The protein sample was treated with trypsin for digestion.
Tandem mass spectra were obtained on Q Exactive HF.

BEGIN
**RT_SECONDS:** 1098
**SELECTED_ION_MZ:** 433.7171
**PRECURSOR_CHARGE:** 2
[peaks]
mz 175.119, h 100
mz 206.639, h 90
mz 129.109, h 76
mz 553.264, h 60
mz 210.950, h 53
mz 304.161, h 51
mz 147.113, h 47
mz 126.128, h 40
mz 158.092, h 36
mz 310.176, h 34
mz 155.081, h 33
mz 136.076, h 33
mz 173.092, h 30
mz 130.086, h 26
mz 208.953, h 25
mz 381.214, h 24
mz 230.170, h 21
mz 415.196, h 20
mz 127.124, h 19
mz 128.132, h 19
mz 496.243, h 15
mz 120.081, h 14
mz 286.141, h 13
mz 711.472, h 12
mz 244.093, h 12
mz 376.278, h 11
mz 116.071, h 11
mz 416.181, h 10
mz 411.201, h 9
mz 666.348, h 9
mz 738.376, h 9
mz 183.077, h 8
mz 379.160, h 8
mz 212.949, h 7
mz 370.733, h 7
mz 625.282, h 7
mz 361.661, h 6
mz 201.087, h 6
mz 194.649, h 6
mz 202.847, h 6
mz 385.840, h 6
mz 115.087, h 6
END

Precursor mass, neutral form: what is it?
The expression (m/z − 1.00728) × 2 evaluates to 865.420 Da.

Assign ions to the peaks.
  147.113 y1
  310.176 y2
  381.214 y3
  496.243 y4
  553.264 y5
  666.348 y6
  201.087 b2
  130.086 y1-NH3
  183.077 b2-H2O
  173.092 a2
  244.093 internal-GDA
  286.141 internal-LGD
  136.076 Y immonium

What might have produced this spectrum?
{"EALGDAYK": "99%"}